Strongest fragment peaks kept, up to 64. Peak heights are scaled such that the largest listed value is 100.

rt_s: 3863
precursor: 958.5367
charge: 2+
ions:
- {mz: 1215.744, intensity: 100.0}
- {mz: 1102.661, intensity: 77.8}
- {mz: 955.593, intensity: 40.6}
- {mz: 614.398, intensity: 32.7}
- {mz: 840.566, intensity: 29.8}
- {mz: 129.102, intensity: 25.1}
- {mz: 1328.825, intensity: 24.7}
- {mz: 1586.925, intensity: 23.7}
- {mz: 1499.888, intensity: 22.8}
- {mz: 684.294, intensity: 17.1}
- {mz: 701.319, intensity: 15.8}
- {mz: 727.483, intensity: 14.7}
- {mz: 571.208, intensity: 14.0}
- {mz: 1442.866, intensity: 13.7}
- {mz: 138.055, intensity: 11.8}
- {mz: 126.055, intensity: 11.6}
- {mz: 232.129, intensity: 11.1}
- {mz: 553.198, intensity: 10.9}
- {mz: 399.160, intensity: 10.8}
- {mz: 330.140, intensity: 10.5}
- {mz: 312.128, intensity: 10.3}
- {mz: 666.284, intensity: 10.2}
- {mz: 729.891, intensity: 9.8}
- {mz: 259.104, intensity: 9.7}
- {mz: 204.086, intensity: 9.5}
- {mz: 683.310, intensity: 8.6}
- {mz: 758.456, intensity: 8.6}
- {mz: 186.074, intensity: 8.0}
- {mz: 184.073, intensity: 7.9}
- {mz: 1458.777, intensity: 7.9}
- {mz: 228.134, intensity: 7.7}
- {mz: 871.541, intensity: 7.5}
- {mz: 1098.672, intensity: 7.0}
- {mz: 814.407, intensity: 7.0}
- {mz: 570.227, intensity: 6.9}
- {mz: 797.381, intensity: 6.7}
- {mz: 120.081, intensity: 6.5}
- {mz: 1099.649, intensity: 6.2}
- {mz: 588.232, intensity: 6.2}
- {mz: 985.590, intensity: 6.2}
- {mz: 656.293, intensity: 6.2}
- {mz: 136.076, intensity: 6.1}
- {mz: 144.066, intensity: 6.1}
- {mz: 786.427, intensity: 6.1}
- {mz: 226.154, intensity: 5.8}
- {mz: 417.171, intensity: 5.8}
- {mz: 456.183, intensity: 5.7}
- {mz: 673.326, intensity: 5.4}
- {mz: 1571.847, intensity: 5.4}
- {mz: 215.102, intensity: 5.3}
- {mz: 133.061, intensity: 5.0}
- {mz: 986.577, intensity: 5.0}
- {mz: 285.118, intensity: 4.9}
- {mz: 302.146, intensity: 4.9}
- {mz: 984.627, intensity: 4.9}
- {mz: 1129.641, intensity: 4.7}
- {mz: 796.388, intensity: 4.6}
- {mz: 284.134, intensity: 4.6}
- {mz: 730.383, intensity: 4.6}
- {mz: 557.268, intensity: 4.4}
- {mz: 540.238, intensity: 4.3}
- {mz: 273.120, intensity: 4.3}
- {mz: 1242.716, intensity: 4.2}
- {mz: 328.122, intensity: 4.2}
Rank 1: GSGGASGNILFDLIRILNV (near certain)
Monoisotopic mass: 1915.0527 Da
Matched intensity: 75%
Cleavages seen: 14 of 18
Protein match: Uncharacterized protein LOC103510915 (LOC103510915, A0A3Q0IWI7)
Location: 325-343
Species: Diaphorina citri
Order taken from the database: G1-G4, N18-V19
Fragment matches:
F immonium 120.081
b3-H2O 184.073
y2-NH3 215.102
internal-NI 228.134
y2 232.129
b4 259.104
internal-SGGA 273.120
a5 302.146
b5-H2O 312.128
b5 330.140
b6-H2O 399.160
b6 417.171
b7-H2O 456.183
b8-H2O 570.227
b8-NH3 571.208
b8 588.232
y5 614.398
a9 673.326
b9-H2O 683.310
b9-NH3 684.294
b9 701.319
y6 727.483
b15++ 729.891
b16++ 786.427
b10-H2O 796.388
b10-NH3 797.381
b10 814.407
y7 840.566
y8 955.593
y9 1102.661
y10 1215.744
y11 1328.825
y12 1442.866
b15 1458.777
y13 1499.888
b16 1571.847
y14 1586.925

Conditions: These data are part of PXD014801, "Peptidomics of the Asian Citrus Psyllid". The sample derives from Diaphorina citri. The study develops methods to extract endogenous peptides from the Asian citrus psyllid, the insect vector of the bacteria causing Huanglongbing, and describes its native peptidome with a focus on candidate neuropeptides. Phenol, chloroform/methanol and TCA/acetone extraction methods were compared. Peptides extracted with phenol, chloroform/methanol or TCA/acetone methods, separated by centrifugal ultrafiltration, desalted, and analysed by high-resolution LC-MS/MS on an Orbitrap Fusion Lumos. The peptides went into the measurement without being digested by a protease. Run on Orbitrap Fusion Lumos.